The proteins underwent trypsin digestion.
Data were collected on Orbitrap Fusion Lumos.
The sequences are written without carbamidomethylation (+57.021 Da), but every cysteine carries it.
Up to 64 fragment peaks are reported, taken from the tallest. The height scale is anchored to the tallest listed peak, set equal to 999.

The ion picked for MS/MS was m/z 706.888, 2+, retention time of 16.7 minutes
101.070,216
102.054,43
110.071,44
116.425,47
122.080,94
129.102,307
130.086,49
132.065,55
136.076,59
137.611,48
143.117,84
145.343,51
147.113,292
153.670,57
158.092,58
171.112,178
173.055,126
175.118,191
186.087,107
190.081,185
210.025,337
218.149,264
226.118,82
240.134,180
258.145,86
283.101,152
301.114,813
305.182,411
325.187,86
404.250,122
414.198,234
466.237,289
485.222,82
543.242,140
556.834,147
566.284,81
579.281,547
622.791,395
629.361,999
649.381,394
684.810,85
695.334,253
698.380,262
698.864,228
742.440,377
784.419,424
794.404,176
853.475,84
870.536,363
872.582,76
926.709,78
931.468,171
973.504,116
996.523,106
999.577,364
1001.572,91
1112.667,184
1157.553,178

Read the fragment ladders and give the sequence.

The precursor at m/z 706.888, charge 2+, has a neutral mass of 1411.761 Da.

y ladder (C-terminus first), start = water + proton (19.018):
y1 147.113: +128.095 = K
y2 218.149: +71.036 = A
y3 305.182: +87.033 = S
y4 404.250: +99.068 = V
y6 629.361: +225.111 = a gap consistent with P + Q
y7 742.440: +113.079 = L/I
y8 870.536: +128.096 = K
y9 999.577: +129.041 = E
y10 1112.667: +113.090 = L/I
From the end of the y ladder to the whole peptide (MH+): 300.10 = unidentified residues

b series, N-terminal residue first, counted from a proton (1.007):
b2 173.055: +172.048 = a gap consistent with D + G
b3 301.114: +128.059 = Q
b4 414.198: +113.084 = L/I
b5 543.242: +129.044 = E
b7 784.419: +241.177 = a gap consistent with K + L/I

Partial sequence: <gap 172.048>QLEKL<gap 225.111>VSAK. Leu and Ile weigh the same, so both are written L.

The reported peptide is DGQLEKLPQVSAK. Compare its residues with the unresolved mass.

172.048: DG, 172.048 by calculation
225.111: PQ, 225.111 by calculation
Its calculated mass is 1411.767 Da, and the precursor gives 1411.761.

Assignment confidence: 99%
Peak identities: immonium Q at 101.070 | immonium E at 102.054 | y1-H2O at 129.102 | y1-NH3 at 130.086 | y1 at 147.113 | int(GQ-CO) at 158.092 | b2 at 173.055 | int(GQ) at 186.087 | y2 at 218.149 | int(PQ) at 226.118 | int(EK-H2O) at 240.134 | int(EK) at 258.145 | b3-H2O at 283.101 | b3 at 301.114 | y3 at 305.182 | int(PQV) at 325.187 | y4 at 404.250 | b4 at 414.198 | b5 at 543.242 | y10²⁺ at 556.834 | y6 at 629.361 | y12²⁺ at 649.381 | p-NH3²⁺ at 698.380 | y7 at 742.440 | b7 at 784.419 | y8 at 870.536 | y9 at 999.577 | y10 at 1112.667